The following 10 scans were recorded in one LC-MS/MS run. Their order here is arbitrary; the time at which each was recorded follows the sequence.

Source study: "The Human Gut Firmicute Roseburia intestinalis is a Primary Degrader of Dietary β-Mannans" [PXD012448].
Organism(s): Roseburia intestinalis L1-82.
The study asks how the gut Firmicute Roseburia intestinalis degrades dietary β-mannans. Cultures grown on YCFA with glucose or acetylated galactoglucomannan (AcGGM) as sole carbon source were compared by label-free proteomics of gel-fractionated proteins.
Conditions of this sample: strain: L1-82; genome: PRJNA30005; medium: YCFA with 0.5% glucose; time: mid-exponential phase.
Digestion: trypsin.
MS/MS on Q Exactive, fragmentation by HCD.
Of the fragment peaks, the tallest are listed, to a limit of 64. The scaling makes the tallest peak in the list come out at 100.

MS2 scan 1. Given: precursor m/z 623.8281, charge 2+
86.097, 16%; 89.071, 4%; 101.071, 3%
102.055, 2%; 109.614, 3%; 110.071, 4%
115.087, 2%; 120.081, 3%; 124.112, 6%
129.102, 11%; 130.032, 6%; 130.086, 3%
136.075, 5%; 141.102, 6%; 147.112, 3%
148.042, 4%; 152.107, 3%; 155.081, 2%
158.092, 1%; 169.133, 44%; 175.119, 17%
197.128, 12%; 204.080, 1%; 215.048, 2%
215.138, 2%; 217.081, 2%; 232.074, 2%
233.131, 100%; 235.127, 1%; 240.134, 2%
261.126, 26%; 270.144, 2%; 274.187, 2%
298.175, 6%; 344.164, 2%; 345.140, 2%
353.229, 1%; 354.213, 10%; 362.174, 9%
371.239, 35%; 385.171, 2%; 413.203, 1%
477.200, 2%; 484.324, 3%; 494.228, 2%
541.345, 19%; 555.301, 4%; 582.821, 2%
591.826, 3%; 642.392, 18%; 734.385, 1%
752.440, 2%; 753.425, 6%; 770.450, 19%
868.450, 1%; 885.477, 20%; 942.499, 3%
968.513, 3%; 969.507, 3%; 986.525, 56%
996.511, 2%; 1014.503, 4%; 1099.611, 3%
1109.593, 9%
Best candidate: M[+15.9949]ITDQTGLPVR
Probability correct: 0.99
Assigned peaks: 175.119 is y1, 274.187 is y2, 371.239 is y3, 484.324 is y4, 541.345 is y5, 642.392 is y6, 770.450 is y7, 885.477 is y8, 986.525 is y9, 1099.611 is y10, 261.126 is b2, 362.174 is b3, 477.200 is b4, 158.092 is y1-17, 353.229 is y3-18, 354.213 is y3-17, 752.440 is y7-18, 753.425 is y7-17, 868.450 is y8-17, 968.513 is y9-18, 969.507 is y9-17, 197.128 is b2-64, 298.175 is b3-64, 344.164 is b3-18, 413.203 is b4-64, 233.131 is a2, 591.826 is precursor-64^2+, 215.138 is int IT, 217.081 is int TD, 345.140 is int TDQ, 86.097 is L/I immonium, 101.071 is Q immonium
RT (min): 22.5

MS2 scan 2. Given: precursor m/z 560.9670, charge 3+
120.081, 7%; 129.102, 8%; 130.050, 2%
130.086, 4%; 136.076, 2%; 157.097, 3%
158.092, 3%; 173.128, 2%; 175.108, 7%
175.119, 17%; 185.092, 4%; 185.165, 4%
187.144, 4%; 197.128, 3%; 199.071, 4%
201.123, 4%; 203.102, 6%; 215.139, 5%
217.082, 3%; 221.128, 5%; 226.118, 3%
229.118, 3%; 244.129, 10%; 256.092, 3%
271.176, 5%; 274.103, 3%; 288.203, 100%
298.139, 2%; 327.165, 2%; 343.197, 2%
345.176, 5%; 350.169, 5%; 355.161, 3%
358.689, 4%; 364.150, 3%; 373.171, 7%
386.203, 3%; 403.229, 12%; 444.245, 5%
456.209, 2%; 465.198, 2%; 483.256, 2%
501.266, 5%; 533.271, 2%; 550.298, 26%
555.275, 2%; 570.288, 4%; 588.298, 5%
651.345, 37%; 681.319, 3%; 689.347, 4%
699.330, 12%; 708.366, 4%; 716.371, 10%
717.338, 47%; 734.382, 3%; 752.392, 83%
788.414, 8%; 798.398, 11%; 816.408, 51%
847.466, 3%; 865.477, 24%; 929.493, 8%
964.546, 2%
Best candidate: KDTVGSEVITTFDLR
Probability correct: 0.99
Assigned peaks: 175.119 is y1, 288.203 is y2, 403.229 is y3, 550.298 is y4, 651.345 is y5, 752.392 is y6, 865.477 is y7, 964.546 is y8, 244.129 is b2, 345.176 is b3, 444.245 is b4, 501.266 is b5, 588.298 is b6, 717.338 is b7, 816.408 is b8, 929.493 is b9, 158.092 is y1-17, 271.176 is y2-17, 386.203 is y3-17, 533.271 is y4-17, 734.382 is y6-18, 847.466 is y7-18, 226.118 is b2-18, 327.165 is b3-18, 483.256 is b5-18, 570.288 is b6-18, 699.330 is b7-18, 350.169 is b7-18^2+, 798.398 is b8-18, 689.347 is a7, 788.414 is a8, 129.102 is int VG-28, 157.097 is int VG, 173.128 is int TV-28, 175.108 is int TT-28, 185.092 is int TT-18, 187.144 is int IT-28, 197.128 is int IT-18, 199.071 is int DT-18, 201.123 is int TV, 203.102 is int TT, 215.139 is int IT, 217.082 is int DT, 229.118 is int EV, 256.092 is int GSE-18, 274.103 is int GSE, 364.150 is int TFD, 373.171 is int DTVG, 465.198 is int TTFD, 120.081 is F immonium
RT (min): 34.8

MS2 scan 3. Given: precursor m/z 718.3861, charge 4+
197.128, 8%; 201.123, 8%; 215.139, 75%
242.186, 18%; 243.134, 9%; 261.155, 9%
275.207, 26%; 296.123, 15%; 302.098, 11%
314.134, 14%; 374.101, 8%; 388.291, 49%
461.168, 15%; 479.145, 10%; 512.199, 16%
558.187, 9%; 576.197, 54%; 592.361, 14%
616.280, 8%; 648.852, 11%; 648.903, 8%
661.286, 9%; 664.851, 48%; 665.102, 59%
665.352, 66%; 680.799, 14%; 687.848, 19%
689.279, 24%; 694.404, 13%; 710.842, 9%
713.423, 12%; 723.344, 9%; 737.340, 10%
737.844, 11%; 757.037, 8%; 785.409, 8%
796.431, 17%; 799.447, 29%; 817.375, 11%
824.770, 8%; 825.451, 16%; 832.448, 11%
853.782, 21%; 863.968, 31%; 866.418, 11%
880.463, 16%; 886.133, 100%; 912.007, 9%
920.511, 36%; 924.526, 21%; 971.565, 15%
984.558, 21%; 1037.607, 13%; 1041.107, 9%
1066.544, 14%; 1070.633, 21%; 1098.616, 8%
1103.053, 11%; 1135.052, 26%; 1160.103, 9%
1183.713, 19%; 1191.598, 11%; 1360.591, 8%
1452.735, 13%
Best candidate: TLPSEM[+15.9949]DIKLEGDEIIVTRPNDLKK
Probability correct: 0.99
Assigned peaks: 275.207 is y2, 388.291 is y3, 971.565 is y8, 1070.633 is y9, 1183.713 is y10, 592.361 is y10^2+, 648.903 is y11^2+, 713.423 is y12^2+, 799.447 is y14^2+, 863.968 is y15^2+, 920.511 is y16^2+, 984.558 is y17^2+, 1041.107 is y18^2+, 694.404 is y18^3+, 1098.616 is y19^2+, 824.770 is y21^3+, 853.782 is y22^3+, 886.133 is y23^3+, 664.851 is y23^4+, 215.139 is b2, 723.344 is b13^2+, 197.128 is b2-18, 201.123 is int VT, 242.186 is int IK, 243.134 is int LE, 296.123 is int PSE-18, 302.098 is int EGD, 314.134 is int PSE, 461.168 is int PSEM[+15.9949], 479.145 is int SEM[+15.9949]D, 576.197 is int PSEM[+15.9949]D, 689.279 is int PSEM[+15.9949]DI, 665.102 is y23^4+ isotope, 665.352 is y23^4+ 2nd isotope
RT (min): 30.6

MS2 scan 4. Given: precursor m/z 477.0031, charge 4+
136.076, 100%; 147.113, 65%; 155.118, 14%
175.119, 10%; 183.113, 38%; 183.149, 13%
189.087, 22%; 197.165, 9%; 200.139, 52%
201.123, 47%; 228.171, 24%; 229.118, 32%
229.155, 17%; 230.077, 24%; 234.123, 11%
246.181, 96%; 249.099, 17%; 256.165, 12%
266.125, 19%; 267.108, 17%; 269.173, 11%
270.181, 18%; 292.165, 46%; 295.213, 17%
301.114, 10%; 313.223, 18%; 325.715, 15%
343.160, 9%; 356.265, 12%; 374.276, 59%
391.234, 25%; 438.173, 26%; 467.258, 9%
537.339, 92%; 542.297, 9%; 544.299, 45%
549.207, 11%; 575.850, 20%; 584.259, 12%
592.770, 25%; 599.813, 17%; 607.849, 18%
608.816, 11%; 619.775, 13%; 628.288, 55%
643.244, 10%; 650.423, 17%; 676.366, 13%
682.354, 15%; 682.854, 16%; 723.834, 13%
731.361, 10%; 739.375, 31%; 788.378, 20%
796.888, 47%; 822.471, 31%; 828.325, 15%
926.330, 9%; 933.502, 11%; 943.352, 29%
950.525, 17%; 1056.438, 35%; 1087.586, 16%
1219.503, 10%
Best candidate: AKLDNFEHQGDIYKVK
Probability correct: 0.99
Assigned peaks: 147.113 is y1, 246.181 is y2, 374.276 is y3, 537.339 is y4, 269.173 is y4^2+, 650.423 is y5, 325.715 is y5^2+, 822.471 is y7, 950.525 is y8, 1087.586 is y9, 544.299 is y9^2+, 608.816 is y10^2+, 682.354 is y11^2+, 739.375 is y12^2+, 796.888 is y13^2+, 200.139 is b2, 313.223 is b3, 542.297 is b5, 628.288 is b11^2+, 228.171 is y2-18, 229.155 is y2-17, 356.265 is y3-18, 933.502 is y8-17, 467.258 is y8-17^2+, 599.813 is y10-18^2+, 788.378 is y13-17^2+, 183.113 is b2-17, 295.213 is b3-18, 619.775 is b11-17^2+, 201.123 is int LD-28, 229.118 is int LD, 230.077 is int DN, 249.099 is int EH-18, 266.125 is int HQ, 267.108 is int EH, 292.165 is int YK, 301.114 is int QGD, 343.160 is int LDN, 391.234 is int YKV, 438.173 is int HQGD, 136.076 is Y immonium, 682.854 is y11^2+ isotope
RT (min): 17.4

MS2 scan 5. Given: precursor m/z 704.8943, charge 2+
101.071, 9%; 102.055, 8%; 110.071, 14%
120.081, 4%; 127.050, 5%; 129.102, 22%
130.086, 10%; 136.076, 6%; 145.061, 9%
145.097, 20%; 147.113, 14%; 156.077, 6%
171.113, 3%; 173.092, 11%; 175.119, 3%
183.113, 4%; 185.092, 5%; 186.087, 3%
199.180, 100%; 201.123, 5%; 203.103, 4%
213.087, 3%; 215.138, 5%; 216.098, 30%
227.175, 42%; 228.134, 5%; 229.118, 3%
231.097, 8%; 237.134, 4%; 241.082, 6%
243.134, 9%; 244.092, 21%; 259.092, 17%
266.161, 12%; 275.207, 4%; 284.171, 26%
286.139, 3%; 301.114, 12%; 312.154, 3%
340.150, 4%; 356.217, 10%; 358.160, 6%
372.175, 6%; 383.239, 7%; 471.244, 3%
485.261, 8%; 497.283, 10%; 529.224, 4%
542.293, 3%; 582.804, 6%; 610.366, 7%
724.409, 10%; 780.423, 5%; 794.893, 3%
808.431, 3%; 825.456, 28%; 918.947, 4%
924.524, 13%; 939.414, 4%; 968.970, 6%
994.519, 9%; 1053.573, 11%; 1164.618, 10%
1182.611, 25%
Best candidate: LIEEVTNLNVHK
Probability correct: 0.99
Assigned peaks: 147.113 is y1, 284.171 is y2, 383.239 is y3, 497.283 is y4, 610.366 is y5, 724.409 is y6, 825.456 is y7, 924.524 is y8, 1053.573 is y9, 1182.611 is y10, 227.175 is b2, 356.217 is b3, 485.261 is b4, 129.102 is y1-18, 130.086 is y1-17, 266.161 is y2-18, 808.431 is y7-17, 582.804 is y10-18^2+, 199.180 is a2, 183.113 is int VT-18, 201.123 is int VT, 215.138 is int IE-28, 216.098 is int TN, 228.134 is int NL, 229.118 is int EV, 231.097 is int EE-28, 237.134 is int VH, 241.082 is int EE-18, 243.134 is int IE, 259.092 is int EE, 340.150 is int EEV-18, 358.160 is int EEV, 372.175 is int IEE, 471.244 is int IEEV, 102.055 is E immonium, 110.071 is H immonium
RT (min): 23.1

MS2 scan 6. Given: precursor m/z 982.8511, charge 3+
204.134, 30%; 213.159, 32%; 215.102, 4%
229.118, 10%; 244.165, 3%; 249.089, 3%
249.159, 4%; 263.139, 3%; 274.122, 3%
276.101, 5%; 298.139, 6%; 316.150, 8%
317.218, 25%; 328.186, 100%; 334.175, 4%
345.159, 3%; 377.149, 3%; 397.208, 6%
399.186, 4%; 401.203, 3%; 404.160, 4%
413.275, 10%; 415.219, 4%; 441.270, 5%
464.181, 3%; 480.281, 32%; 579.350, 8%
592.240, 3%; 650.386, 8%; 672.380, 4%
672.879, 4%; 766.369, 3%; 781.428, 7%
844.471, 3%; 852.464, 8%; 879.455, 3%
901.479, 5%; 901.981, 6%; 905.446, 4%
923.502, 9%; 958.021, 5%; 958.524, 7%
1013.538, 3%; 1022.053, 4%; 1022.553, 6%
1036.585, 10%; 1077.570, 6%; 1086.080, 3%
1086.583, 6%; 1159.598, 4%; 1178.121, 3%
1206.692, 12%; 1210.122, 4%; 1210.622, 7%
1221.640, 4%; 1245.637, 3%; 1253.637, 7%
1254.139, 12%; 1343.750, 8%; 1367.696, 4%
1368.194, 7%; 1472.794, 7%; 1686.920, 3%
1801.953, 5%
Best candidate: IVDLSTM[+15.9949]QQIDTIEHGILAAMAVYIGK
Probability correct: 0.99
Assigned peaks: 204.134 is y2, 317.218 is y3, 480.281 is y4, 579.350 is y5, 650.386 is y6, 781.428 is y7, 852.464 is y8, 923.502 is y9, 1036.585 is y10, 1206.692 is y12, 1343.750 is y13, 672.380 is y13^2+, 1472.794 is y14, 1686.920 is y16, 1801.953 is y17, 901.479 is y17^2+, 958.021 is y18^2+, 1022.053 is y19^2+, 1086.080 is y20^2+, 1159.598 is y21^2+, 1210.122 is y22^2+, 1253.637 is y23^2+, 1367.696 is y25^2+, 213.159 is b2, 328.186 is b3, 441.270 is b4, 1013.538 is y19-17^2+, 1077.570 is y20-17^2+, 1178.121 is y22-64^2+, 1221.640 is y23-64^2+, 413.275 is a4, 215.102 is int VD, 229.118 is int DL, 249.089 is int TM[+15.9949], 263.139 is int VY, 274.122 is int AAM, 276.101 is int M[+15.9949]Q, 298.139 is int DLS-18, 316.150 is int DLS, 334.175 is int AVY, 345.159 is int AAMA, 377.149 is int TM[+15.9949]Q, 404.160 is int M[+15.9949]QQ, 415.219 is int VDLS, 464.181 is int STM[+15.9949]Q, 672.879 is y13^2+ isotope, 901.981 is y17^2+ isotope, 958.524 is y18^2+ isotope, 1022.553 is y19^2+ isotope, 1086.583 is y20^2+ isotope, 1210.622 is y22^2+ isotope, 1254.139 is y23^2+ isotope, 1368.194 is y25^2+ isotope
RT (min): 76.6

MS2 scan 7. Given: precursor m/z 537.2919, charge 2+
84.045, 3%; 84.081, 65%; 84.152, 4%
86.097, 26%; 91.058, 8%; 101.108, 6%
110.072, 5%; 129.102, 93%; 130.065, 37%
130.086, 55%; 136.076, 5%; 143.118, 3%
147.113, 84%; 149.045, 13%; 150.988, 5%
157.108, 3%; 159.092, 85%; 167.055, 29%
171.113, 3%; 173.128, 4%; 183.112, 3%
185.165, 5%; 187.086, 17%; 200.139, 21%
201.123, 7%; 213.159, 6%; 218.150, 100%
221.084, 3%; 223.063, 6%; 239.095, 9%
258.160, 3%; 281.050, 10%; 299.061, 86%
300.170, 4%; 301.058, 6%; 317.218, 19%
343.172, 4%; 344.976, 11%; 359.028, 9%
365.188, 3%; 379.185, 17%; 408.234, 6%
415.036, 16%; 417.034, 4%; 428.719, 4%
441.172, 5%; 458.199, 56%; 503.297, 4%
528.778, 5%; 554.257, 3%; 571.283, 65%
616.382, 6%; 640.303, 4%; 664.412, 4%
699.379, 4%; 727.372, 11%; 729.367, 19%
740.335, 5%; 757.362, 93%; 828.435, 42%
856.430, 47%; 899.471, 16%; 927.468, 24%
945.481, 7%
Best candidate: RGEDIWVAK
Probability correct: 0.99
Assigned peaks: 147.113 is y1, 218.150 is y2, 317.218 is y3, 503.297 is y4, 616.382 is y5, 343.172 is b3, 458.199 is b4, 571.283 is b5, 757.362 is b6, 379.185 is b6^2+, 856.430 is b7, 428.719 is b7^2+, 927.468 is b8, 129.102 is y1-18, 130.086 is y1-17, 200.139 is y2-18, 201.123 is y2-17, 441.172 is b4-17, 554.257 is b5-17, 740.335 is b6-17, 729.367 is a6, 828.435 is a7, 899.471 is a8, 528.778 is precursor-17^2+, 143.118 is int VA-28, 171.113 is int VA, 300.170 is int IW, 84.045 is E-18 immonium, 84.081 is K-17 immonium, 86.097 is L/I immonium, 101.108 is K immonium, 159.092 is W immonium
RT (min): 17.7

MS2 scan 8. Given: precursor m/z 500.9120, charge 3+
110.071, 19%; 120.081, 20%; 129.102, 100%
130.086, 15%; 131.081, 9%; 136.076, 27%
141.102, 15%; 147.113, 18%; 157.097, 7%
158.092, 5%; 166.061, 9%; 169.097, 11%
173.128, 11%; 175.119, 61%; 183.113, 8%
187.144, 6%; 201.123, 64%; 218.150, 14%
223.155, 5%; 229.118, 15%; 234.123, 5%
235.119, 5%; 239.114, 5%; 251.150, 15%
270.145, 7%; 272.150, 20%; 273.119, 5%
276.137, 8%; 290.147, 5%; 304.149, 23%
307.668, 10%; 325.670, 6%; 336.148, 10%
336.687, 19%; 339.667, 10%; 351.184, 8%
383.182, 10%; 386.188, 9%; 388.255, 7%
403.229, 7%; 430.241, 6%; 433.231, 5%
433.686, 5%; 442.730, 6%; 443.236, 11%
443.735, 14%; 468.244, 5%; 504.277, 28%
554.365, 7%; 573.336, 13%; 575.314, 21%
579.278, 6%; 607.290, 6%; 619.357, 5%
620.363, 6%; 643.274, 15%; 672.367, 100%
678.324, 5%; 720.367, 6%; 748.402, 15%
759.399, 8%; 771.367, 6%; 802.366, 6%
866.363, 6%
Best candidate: M[+15.9949]KTFM[+15.9949]ASPATIDR
Probability correct: 0.99
Assigned peaks: 175.119 is y1, 290.147 is y2, 403.229 is y3, 504.277 is y4, 575.314 is y5, 672.367 is y6, 336.687 is y6^2+, 759.399 is y7, 276.137 is b2, 336.148 is b5^2+, 158.092 is y1-17, 273.119 is y2-17, 607.290 is b5-64, 678.324 is b6-64, 270.145 is int PAT, 120.081 is F immonium
Looks chimeric with: KVGVIGAGTM[+15.9949]GQGIAK, charge 3, m/z 501.62; its peaks: 147.113 is y1, 218.150 is y2, 388.255 is y4, 554.365 is b6, 573.336 is y6, 720.367 is y7
RT (min): 16.2

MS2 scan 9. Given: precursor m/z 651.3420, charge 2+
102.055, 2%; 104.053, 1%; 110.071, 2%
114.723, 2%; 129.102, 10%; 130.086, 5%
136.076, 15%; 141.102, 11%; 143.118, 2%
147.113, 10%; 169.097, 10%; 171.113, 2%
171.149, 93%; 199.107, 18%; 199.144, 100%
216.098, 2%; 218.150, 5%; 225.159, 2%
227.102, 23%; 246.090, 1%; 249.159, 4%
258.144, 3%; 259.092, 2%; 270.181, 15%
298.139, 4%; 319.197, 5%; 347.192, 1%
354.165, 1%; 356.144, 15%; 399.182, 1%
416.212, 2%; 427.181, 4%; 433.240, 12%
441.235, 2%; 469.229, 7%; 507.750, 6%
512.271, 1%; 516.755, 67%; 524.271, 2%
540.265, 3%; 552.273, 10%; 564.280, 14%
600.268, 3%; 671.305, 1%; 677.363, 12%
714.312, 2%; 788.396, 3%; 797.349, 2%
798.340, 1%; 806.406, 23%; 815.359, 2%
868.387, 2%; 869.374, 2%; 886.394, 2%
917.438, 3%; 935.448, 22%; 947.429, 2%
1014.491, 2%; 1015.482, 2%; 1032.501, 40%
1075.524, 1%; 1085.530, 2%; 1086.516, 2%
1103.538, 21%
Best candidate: VVAPEELMNTAK
Probability correct: 0.99
Assigned peaks: 147.113 is y1, 218.150 is y2, 319.197 is y3, 433.240 is y4, 564.280 is y5, 677.363 is y6, 806.406 is y7, 935.448 is y8, 1032.501 is y9, 516.755 is y9^2+, 1103.538 is y10, 552.273 is y10^2+, 199.144 is b2, 270.181 is b3, 129.102 is y1-18, 130.086 is y1-17, 416.212 is y4-17, 788.396 is y7-18, 917.438 is y8-18, 1014.491 is y9-18, 1015.482 is y9-17, 507.750 is y9-18^2+, 1085.530 is y10-18, 1086.516 is y10-17, 171.149 is a2, 141.102 is int AP-28, 143.118 is int VA-28, 169.097 is int AP, 171.113 is int VA, 199.107 is int PE-28, 216.098 is int NT, 227.102 is int PE, 246.090 is int MN, 259.092 is int EE, 298.139 is int APE, 356.144 is int PEE, 427.181 is int APEE, 469.229 is int PEEL, 600.268 is int PEELM, 714.312 is int PEELMN, 102.055 is E immonium, 104.053 is M immonium
RT (min): 28.2

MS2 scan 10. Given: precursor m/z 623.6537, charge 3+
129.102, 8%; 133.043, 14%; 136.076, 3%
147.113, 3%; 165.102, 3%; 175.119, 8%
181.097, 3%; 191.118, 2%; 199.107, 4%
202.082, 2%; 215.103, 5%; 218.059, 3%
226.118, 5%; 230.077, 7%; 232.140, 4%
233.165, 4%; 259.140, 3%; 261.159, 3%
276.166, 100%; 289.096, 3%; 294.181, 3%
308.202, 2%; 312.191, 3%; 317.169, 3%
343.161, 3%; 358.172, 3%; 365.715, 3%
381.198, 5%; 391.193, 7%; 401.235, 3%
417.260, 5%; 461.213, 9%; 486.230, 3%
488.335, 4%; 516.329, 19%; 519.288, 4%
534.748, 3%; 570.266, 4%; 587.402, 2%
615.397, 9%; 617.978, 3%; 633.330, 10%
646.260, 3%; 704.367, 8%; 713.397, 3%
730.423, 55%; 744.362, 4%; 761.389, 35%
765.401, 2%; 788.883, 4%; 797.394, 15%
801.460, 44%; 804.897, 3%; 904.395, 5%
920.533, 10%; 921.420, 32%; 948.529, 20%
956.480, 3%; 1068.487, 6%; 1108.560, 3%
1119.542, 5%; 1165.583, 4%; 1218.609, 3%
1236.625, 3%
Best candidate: RLFVVDAFC[+57.0215]GANKDTR
Probability correct: 0.99
Assigned peaks: 175.119 is y1, 276.166 is y2, 391.193 is y3, 519.288 is y4, 633.330 is y5, 317.169 is y5^2+, 704.367 is y6, 761.389 is y7, 381.198 is y7^2+, 921.420 is y8, 461.213 is y8^2+, 1068.487 is y9, 534.748 is y9^2+, 570.266 is y10^2+, 417.260 is b3, 516.329 is b4, 615.397 is b5, 308.202 is b5^2+, 730.423 is b6, 365.715 is b6^2+, 801.460 is b7, 401.235 is b7^2+, 948.529 is b8, 1108.560 is b9, 1165.583 is b10, 1236.625 is b11, 797.394 is b14^2+, 259.140 is y2-17, 744.362 is y7-17, 904.395 is y8-17, 713.397 is b6-17, 1218.609 is b11-18, 788.883 is b14-17^2+, 488.335 is a4, 587.402 is a5, 920.533 is a8, 617.978 is precursor-17^3+, 215.103 is int VD, 218.059 is int C[+57.0215]G, 233.165 is int LF-28, 261.159 is int LF, 289.096 is int C[+57.0215]GA, 358.172 is int NKD, 133.043 is C(cam) immonium
RT (min): 27.6